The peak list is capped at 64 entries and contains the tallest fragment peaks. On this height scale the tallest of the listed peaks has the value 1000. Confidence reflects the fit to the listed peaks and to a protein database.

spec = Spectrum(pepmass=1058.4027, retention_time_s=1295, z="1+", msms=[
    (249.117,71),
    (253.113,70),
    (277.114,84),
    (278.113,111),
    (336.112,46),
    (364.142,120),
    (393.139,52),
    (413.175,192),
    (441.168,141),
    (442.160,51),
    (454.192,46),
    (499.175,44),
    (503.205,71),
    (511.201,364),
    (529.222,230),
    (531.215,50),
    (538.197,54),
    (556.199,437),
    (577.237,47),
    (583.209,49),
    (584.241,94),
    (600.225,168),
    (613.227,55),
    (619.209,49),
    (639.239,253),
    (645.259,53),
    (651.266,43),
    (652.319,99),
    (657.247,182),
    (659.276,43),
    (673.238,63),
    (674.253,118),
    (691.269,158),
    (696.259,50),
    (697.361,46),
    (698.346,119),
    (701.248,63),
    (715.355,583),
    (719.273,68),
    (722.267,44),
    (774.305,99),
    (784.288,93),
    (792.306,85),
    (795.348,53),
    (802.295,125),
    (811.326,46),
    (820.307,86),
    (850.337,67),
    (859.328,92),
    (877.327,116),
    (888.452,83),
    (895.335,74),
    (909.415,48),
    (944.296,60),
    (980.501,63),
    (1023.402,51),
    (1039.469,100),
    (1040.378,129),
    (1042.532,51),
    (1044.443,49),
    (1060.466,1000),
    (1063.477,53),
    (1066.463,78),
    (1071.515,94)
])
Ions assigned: 503.21 [y4], 895.34 [y8], 278.11 [b3], 441.17 [b4], 556.20 [b5], 719.27 [b6], 820.31 [b7], 877.33 [b8], 600.23 [y5-H2O], 538.20 [b5-H2O], 701.25 [b6-H2O], 802.30 [b7-H2O], 859.33 [b8-H2O], 413.18 [a4], 691.27 [a6], 792.31 [a7], 1040.38 [precursor-H2O], 336.11 [internal-GYD], 393.14 [internal-GGYD], 442.16 [internal-YDY], 499.18 [internal-GYDY]
Best match: YGGYDYTGY (near certain, 99%)
Modifications: none; Explained intensity: 32%; Bond coverage: 7 of 8; Observed mass: 1057.395 Da

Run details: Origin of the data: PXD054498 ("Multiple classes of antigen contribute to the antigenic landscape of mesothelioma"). The specimen is from Homo sapiens. Sample details: material: pleural effusion cells; clinical group: epithelioid malignant pleural mesothelioma; extract: HLA class I peptides (W6/32 immunoprecipitation). Peptides analyzed as is, no protease digest. Tandem mass spectra were obtained on Bruker Daltonics timsTOF series.